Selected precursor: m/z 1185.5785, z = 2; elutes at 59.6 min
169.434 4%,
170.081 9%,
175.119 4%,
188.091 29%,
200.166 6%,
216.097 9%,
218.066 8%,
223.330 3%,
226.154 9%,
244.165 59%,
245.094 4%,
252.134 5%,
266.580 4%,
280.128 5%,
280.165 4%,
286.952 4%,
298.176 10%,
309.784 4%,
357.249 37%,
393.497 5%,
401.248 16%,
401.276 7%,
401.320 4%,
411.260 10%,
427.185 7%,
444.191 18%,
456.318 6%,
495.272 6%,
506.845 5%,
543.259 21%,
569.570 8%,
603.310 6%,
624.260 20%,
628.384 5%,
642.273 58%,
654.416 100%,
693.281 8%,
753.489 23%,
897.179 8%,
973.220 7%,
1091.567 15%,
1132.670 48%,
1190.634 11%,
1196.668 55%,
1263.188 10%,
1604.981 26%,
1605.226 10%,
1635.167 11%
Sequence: (pyro)-QSVENTSTQTDPM(ox)AQVPTVLPK
Confidence in the match: fairly confident
Mods: cyclisation to pyroglutamate on the N-terminus and oxidation on M13
Formula: C100H164N26O38S
Calculated monoisotopic mass: 2369.1421 Da
Backbone bonds with an ion: 8 of 21
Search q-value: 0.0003
Order not shown by the fragments: Q1-E4, N5-T6, S7-D11, P12-Q15, P17-T18, P21-K22
Peak annotations: y2 = 244.17, y3 = 357.25, y4 = 456.32, y6 = 654.42, y7 = 753.49, y11 = 1196.67, b4 = 427.19, b6 = 642.27, y2-H2O = 226.15, y11-CH4SO = 1132.67, b3-H2O = 280.13, b6-H2O = 624.26, internal NT = 216.10, internal PM(ox) = 245.09, internal VPT-H2O = 280.17, internal VPT = 298.18, internal PTVL = 411.26, internal PM(ox)AQ = 444.19, internal PM(ox)AQV = 543.26

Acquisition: Biological source: Schistosoma mansoni. Recorded for this sample: material: esophageal fragment of adult worm; time: adult, 45 days after mouse infection. Peptides were produced with trypsin as the protease. Recorded on Q Exactive HF.